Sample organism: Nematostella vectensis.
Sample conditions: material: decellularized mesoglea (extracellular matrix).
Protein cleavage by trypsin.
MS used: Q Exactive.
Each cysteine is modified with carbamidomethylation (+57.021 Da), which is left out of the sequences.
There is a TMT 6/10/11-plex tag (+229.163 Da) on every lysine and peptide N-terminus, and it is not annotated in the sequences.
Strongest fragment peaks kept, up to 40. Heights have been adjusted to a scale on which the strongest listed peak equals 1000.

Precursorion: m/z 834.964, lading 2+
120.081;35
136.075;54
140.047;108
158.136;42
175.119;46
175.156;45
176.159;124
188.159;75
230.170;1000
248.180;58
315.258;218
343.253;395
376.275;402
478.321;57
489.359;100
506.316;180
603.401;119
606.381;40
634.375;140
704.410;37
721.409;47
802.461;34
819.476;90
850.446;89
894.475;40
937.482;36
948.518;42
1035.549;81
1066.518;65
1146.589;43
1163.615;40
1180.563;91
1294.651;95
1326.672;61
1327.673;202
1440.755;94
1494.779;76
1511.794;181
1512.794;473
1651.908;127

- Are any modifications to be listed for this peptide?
  No, nothing to report.

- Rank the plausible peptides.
  LYQSESENIK (near certain)

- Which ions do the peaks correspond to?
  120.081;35 [?]
136.075;54 [imm Y]
140.047;108 [?]
158.136;42 [?]
175.119;46 [?]
175.156;45 [?]
176.159;124 [?]
188.159;75 [?]
230.170;1000 [whole tag]
248.180;58 [?]
315.258;218 [a1+]
343.253;395 [b1+]
376.275;402 [y1+]
478.321;57 [a2+]
489.359;100 [y2+]
506.316;180 [b2+]
603.401;119 [y3+]
606.381;40 [a3+]
634.375;140 [b3+]
704.410;37 [?]
721.409;47 [b4+]
802.461;34 [?]
819.476;90 [y5+]
850.446;89 [b5+]
894.475;40 [?]
937.482;36 [b6+]
948.518;42 [y6+]
1035.549;81 [y7+]
1066.518;65 [b7+]
1146.589;43 [y8-NH3+]
1163.615;40 [y8+]
1180.563;91 [b8+]
1294.651;95 [?]
1326.672;61 [y9+]
1327.673;202 [?]
1440.755;94 [?]
1494.779;76 [?]
1511.794;181 [?]
1512.794;473 [?]
1651.908;127 [?]

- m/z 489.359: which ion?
  m/z 489.359 corresponds to y2+, i.e. the last 2 residues (IK), charge 1+.

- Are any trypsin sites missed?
  No, none.